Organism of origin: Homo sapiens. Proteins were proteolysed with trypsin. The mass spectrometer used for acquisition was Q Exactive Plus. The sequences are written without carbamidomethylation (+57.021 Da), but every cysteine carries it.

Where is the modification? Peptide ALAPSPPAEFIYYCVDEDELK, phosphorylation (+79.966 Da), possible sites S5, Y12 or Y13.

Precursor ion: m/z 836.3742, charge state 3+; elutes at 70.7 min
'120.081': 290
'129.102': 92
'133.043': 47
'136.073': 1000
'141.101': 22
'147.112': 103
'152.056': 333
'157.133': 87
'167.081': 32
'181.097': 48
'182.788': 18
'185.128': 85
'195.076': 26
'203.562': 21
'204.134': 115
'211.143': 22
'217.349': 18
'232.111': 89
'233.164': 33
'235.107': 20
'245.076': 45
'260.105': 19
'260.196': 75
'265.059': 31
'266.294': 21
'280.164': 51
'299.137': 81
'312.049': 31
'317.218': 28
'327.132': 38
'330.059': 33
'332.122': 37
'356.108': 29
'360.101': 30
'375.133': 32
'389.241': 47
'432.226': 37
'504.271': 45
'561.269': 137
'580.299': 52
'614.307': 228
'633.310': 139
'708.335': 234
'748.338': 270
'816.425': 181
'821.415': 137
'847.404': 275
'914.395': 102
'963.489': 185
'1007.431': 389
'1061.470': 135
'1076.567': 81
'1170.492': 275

The ions b9+ at 914.395 and b10+ at 1061.470 fit S5 and not Y12. S5, not Y13, is consistent with b9+ at 914.395, b10+ at 1061.470 and y9+ at 1170.492. The site is S5, and the peptide is written ALAPS[+79.9663]PPAEFIYYCVDEDELK.

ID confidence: very strong
Ions assigned: y1+ at 147.11, y2+ at 260.20, y3+ at 389.24, y4+ at 504.27, y5+ at 633.31, y6+ at 748.34, y7+ at 847.40, y8+ at 1007.43, y9+ at 1170.49, b2+ at 185.13, b9+ at 914.40, b10+ at 1061.47, y1-H2O+ at 129.10, b9-H3PO4+ at 816.43, b10-H3PO4+ at 963.49, b11-H3PO4+ at 1076.57, a2+ at 157.13, int(CV-CO) at 232.11, int(DE) at 245.08, int(CV) at 260.11, int(PS[+79.9663]) at 265.06, int(YY-CO) at 299.14, int(YY) at 327.13, int(DED) at 360.10, int(CVD) at 375.13, imm. F at 120.08, imm. C(cam) at 133.04, imm. Y at 136.07